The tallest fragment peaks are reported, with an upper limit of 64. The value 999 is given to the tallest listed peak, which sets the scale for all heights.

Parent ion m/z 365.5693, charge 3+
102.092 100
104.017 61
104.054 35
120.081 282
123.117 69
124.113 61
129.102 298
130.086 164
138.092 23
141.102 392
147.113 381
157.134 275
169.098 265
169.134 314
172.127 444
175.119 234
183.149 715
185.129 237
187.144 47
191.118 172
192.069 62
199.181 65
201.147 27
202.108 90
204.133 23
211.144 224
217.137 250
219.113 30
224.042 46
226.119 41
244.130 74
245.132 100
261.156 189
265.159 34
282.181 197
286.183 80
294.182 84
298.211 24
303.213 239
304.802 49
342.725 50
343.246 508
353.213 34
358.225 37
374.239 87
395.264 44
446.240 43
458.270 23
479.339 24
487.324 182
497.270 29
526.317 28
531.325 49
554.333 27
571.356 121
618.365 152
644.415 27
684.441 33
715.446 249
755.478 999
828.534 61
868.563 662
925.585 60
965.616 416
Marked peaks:
129.102,y1-H2O
130.086,y1-NH3
147.113,y1
157.134,a2
185.129,b2
204.133,y2
298.211,b3
497.270,y5-NH3
Putative IDs:
* ALIIGIPNVGK 0.90
Modifications: none | Cleavages seen: 4 of 10 | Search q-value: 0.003 | Source protein: Ribosome biogenesis GTPase A (rbgA, O31743) | Protein positions: 123-133 | Measured neutral mass: 1093.686 Da

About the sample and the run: In terms of species, the sample is from Bacillus subtilis subsp. subtilis str. 168. Sample conditions: strain: 168. Proteolysis was carried out with trypsin. The experiment used Q Exactive as its mass spectrometer.